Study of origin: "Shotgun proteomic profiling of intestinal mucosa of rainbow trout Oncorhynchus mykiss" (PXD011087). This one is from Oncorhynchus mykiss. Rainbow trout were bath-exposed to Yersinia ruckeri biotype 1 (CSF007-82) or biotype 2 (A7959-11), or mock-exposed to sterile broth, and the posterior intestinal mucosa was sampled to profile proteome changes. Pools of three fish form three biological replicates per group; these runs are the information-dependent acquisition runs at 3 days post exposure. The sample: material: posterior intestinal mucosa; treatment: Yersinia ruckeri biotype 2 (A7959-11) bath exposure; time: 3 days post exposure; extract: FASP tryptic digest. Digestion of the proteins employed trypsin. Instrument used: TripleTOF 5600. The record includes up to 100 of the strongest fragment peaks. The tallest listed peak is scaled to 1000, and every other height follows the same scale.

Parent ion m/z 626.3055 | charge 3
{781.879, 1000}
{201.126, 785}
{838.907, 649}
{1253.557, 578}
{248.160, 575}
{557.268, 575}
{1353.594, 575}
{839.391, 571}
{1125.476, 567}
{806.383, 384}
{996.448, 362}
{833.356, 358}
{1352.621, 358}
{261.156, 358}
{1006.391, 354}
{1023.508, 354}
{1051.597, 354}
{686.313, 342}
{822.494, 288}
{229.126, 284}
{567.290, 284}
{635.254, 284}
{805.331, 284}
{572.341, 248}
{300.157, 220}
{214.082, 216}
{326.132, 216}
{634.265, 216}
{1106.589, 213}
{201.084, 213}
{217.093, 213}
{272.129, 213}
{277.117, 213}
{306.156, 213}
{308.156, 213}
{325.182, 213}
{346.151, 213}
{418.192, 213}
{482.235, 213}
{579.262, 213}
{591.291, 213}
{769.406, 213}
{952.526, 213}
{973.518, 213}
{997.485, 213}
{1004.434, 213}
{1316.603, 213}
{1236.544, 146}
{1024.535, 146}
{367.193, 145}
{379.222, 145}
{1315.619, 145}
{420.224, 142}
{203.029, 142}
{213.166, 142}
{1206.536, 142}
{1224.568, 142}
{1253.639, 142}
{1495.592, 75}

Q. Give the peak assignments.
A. y2 248.160 | y5 557.268 | y6 686.313 | y8 996.448 | y9 1125.476 | y10 1253.557 | y11 1352.621 | y13^2+ 781.879 | y14^2+ 838.907 | b2 201.126 | b14-H2O^2+ 806.383

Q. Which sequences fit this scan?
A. TVNPIVQEYFEHGDTK [very high]

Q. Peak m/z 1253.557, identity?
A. The ion y10 gives the peak at m/z 1253.557; it corresponds to the last 10 residues (QEYFEHGDTK), charge 1+.